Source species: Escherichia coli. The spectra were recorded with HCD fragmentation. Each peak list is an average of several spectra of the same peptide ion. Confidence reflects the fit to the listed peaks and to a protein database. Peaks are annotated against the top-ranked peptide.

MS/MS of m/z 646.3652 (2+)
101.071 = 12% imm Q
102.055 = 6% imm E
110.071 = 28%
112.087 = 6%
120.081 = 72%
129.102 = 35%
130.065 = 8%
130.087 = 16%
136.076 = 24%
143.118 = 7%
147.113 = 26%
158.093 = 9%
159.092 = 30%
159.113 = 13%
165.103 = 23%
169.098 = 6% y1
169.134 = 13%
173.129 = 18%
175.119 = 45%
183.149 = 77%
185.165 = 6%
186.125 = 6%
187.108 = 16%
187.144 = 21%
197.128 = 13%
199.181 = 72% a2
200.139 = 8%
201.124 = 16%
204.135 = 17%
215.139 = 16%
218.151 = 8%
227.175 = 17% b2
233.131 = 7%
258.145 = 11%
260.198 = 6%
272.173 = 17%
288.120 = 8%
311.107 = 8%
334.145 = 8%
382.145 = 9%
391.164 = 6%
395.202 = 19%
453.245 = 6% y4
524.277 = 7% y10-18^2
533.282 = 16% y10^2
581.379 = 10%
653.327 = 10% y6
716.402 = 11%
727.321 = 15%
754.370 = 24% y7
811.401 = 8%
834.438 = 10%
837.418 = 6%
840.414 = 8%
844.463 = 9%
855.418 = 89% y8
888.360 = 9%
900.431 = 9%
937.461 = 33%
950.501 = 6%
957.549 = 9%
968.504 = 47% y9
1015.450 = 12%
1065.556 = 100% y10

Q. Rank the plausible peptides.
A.
1. LIPLTTAEQVGK with a sodium ion in place of a proton (+21.982 Da); the site is not settled | very strong, 99%

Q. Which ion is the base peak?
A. m/z 1065.556 is identified as y10, representing the last 10 residues (PLTTAEQVGK), charge 1+.